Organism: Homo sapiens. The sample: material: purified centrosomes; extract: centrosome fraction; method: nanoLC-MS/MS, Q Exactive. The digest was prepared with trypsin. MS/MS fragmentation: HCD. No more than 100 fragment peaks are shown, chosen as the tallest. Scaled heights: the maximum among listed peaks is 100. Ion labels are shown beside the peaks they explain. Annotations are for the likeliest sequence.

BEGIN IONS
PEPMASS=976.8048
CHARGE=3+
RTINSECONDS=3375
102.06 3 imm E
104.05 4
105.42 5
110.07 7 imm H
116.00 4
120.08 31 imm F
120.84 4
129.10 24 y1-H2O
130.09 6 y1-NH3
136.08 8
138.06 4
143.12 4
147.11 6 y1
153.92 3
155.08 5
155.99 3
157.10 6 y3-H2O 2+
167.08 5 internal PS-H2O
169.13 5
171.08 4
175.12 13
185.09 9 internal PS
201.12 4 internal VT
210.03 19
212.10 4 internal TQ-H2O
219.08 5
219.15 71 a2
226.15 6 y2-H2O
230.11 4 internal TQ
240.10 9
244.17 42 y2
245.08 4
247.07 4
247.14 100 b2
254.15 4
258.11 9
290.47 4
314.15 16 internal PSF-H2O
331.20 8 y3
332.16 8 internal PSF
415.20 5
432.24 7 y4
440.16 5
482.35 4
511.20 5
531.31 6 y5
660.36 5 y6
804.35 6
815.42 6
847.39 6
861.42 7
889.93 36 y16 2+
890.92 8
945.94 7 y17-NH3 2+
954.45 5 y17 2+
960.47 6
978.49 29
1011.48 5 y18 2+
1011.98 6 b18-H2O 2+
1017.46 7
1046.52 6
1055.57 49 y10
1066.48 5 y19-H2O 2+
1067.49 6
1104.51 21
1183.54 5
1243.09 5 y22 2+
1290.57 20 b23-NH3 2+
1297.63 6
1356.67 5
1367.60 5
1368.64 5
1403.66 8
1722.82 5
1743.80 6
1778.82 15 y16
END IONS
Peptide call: VFVPSFTQNEPSQNC[Carbamidomethyl]HPANLEVTSPK picked at isotope +1
Conf.: 90%
Modifications: carbamidomethylation on C15 | Formula: C128H195N35O42S | Calculated mass: 2926.3920 Da | Intensity explained: 64% | Protein: Centrosomal protein CEP57L1 (CEP57L1, Q8IYX8) | Location: 20-45 | Species: Homo sapiens | Residues the ladder does not order: V1-F2, V3-P4, S5-Q8, P11-H16, P17-L20